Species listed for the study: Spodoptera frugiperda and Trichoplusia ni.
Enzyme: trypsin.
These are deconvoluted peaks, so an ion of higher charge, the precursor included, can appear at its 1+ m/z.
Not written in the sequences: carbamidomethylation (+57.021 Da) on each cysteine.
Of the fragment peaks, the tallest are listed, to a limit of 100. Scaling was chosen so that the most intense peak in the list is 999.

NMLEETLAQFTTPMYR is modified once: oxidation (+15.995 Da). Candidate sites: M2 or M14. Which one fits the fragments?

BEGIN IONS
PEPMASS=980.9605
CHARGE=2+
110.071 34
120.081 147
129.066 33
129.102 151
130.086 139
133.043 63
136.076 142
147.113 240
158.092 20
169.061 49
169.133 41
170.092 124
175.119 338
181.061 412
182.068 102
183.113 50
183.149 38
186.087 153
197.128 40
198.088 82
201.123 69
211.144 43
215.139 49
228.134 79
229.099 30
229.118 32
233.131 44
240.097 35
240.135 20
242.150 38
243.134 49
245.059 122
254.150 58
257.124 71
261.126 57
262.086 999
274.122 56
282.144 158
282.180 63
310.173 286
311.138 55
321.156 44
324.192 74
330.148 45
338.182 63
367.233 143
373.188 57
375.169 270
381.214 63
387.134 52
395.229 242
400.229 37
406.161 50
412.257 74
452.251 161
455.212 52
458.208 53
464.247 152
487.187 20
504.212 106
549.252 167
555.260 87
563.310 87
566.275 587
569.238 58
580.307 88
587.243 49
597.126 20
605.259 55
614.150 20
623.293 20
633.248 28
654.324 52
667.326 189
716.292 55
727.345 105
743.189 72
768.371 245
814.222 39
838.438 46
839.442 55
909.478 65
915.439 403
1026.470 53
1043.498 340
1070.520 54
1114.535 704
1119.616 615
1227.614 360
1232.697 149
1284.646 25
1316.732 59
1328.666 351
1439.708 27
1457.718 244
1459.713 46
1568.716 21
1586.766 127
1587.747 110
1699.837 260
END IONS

The site that agrees with b2 at 262.086, y4 at 566.275 and y9 at 1114.535 is M2 and not M14. The modification resides on M2; written in full, NM[+15.9949]LEETLAQFTTPMYR.

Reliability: very high, 99%
Identified fragments: 262.086 [b2] | 1114.535 [y9] | 566.275 [y4] | 915.439 [y7] | 1227.614 [y10] | 1328.666 [y11] | 1043.498 [y8] | 175.119 [y1] | 375.169 [b3] | 1699.837 [y14] | 768.371 [y6] | 1457.718 [y12] | 667.326 [y5] | 549.252 [y4-NH3] | 120.081 [F immonium] | 136.076 [Y immonium] | 245.059 [b2-NH3] | 504.212 [b4] | 198.088 [b2-CH4SO] | 338.182 [y2] | 261.126 [internal-M[+15.9949]L] | 716.292 [b6-H2O] | 1026.470 [y8-NH3] | 215.139 [internal-TL] | 243.134 [internal-LE] | 330.148 [internal-TPM] | 321.156 [y2-NH3] | 233.131 [internal-M[+15.9949]L-CO] | 197.128 [internal-TL-H2O] | 229.099 [internal-PM] | 1439.708 [y12-H2O] | 158.092 [y1-NH3] | 487.187 [b4-NH3]